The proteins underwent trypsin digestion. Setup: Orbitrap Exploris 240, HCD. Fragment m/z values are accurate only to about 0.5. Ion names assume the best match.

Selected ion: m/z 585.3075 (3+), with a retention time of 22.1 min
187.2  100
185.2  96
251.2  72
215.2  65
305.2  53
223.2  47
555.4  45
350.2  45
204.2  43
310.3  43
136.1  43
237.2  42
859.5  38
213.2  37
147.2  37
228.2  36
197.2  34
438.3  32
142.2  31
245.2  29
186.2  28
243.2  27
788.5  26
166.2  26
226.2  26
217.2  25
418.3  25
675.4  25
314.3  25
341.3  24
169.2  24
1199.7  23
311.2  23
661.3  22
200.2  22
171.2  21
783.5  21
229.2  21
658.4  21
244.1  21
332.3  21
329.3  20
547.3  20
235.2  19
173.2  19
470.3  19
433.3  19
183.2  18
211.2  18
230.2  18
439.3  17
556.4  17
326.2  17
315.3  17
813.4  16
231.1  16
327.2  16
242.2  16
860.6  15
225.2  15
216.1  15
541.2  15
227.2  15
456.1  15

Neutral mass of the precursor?
Mass (neutral) 1752.901 Da, computed as (m/z − 1.00728) × 3.

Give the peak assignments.
a2: 187.2
b2: 215.2
y3: 305.2
b5 or y5: 555.4
y2: 204.2
b3-H2O: 310.3
y1: 147.2
b2-H2O: 197.2
y4: 418.3
y11 or b11: 1199.7

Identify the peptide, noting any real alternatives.
LTIVQNDDNSVHITGK
Assignment confidence: 0.99

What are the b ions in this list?
b2.